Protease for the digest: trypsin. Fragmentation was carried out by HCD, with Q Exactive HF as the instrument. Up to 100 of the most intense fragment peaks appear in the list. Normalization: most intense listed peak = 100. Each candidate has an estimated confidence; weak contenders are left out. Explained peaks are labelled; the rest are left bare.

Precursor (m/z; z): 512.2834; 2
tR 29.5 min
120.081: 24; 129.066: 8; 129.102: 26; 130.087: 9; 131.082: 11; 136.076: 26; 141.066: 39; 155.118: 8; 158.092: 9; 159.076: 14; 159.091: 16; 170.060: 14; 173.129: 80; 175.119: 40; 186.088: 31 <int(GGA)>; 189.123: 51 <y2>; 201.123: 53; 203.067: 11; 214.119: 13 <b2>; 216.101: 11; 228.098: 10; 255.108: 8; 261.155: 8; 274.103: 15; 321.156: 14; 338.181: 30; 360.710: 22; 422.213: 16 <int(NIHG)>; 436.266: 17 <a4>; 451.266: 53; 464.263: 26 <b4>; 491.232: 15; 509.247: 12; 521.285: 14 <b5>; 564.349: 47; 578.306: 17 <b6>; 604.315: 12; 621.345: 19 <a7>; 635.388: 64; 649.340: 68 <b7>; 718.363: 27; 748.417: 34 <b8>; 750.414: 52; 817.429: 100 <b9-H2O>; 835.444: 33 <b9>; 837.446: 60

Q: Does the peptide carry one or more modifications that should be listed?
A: Nope.

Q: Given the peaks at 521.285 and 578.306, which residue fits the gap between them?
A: The spacing comes out at 57.021. That corresponds to glycine (G), residue mass 57.021.

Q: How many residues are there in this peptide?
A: The peptide has 11 residues.

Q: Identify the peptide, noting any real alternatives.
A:
1. VNIHGGAVSLG [firm]

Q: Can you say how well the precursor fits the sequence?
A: Calculation gives m/z 512.2827, hence an error of +1.3 ppm.